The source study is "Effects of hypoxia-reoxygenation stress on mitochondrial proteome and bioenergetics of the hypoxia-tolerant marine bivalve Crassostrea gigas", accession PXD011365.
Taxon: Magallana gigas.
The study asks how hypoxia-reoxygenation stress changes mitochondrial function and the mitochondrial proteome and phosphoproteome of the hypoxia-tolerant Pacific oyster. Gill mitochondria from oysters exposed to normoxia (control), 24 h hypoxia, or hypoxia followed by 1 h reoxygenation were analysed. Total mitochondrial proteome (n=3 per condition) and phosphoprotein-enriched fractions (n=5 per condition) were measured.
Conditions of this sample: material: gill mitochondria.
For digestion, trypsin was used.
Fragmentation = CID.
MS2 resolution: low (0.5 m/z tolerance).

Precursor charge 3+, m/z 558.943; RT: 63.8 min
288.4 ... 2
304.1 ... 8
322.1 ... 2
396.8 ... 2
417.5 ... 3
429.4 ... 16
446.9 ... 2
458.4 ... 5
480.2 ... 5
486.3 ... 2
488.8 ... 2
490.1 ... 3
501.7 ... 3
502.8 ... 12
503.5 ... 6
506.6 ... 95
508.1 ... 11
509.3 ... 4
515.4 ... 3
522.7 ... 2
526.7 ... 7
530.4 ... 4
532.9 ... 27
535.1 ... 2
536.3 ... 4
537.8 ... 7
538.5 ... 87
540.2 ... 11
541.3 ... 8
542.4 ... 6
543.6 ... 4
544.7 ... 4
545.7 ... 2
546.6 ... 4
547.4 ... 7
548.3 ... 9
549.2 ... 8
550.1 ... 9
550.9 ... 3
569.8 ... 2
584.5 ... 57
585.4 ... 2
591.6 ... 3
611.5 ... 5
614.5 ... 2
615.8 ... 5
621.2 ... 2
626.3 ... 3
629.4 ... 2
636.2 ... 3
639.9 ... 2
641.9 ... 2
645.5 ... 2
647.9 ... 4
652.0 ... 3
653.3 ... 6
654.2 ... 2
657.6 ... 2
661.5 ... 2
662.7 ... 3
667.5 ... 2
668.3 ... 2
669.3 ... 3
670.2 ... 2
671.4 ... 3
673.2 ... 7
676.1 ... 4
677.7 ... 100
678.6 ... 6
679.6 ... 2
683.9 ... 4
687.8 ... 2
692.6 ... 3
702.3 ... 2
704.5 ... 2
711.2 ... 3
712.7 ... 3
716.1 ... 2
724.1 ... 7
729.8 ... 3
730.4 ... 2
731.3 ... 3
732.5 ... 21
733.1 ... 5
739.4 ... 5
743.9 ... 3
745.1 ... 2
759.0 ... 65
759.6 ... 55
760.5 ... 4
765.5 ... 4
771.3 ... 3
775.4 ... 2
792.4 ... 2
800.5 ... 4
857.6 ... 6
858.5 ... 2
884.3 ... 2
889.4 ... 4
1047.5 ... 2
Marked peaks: {"y8": 857.6, "y8++": 429.4, "y9++ +F": 502.8, "y10++ +Y": 584.5, "y11++ +W": 677.7, "y12++ +Y": 759.0, "y12+++": 506.6, "y13+++ +T": 540.2, "b3 +GTY": 322.1, "b4 +W": 508.1, "b5 +Y": 671.4, "b4 isotope": 509.3, "y8 isotope": 858.5}
Best candidate: GTYWYFPGADELKK
Assignment confidence: 0.90
Mods: none
Calculated mass: 1673.8090 Da
Share of listed intensity explained: 44%
Bonds covered: 6 of 13
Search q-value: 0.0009
Stretches of unproven order: P7-K14